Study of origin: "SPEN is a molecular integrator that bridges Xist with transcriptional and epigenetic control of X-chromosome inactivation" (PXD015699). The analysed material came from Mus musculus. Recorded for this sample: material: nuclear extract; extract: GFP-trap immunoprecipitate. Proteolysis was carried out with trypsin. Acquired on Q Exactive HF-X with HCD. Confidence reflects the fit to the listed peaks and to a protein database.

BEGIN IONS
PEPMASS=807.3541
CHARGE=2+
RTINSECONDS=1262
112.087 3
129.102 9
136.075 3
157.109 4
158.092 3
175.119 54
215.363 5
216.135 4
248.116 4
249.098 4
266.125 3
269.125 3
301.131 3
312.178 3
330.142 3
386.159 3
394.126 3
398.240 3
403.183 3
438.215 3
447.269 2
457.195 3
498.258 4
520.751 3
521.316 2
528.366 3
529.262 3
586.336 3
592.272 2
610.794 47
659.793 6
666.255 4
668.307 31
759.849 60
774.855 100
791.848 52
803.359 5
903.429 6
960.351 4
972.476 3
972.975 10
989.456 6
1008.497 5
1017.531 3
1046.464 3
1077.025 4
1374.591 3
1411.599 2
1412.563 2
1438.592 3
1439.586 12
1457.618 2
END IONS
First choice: YDDYHHERWHR
ID confidence: 0.99
Mods: none
Formula: C72H92N24O20
Theoretical neutral mass: 1612.6920 Da
Precursor error: +1.0 ppm
Bond coverage: 7 of 10
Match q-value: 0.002
Taxon: Mus musculus
Residues the ladder does not order: Y1-D2, H5-E7
Fragment assignments: 112.087 (imm. R-NH3) | 136.075 (imm. Y) | 157.109 (y1-H2O) | 158.092 (y1-NH3) | 175.119 (y1) | 312.178 (y2) | 394.126 (b3) | 498.258 (y3) | 520.751 (y7-NH3 2+) | 529.262 (y7 2+) | 610.794 (y8 2+) | 659.793 (y9-NH3 2+) | 668.307 (y9 2+) | 903.429 (y6-NH3) | 960.351 (b7) | 1411.599 (a10) | 1439.586 (b10)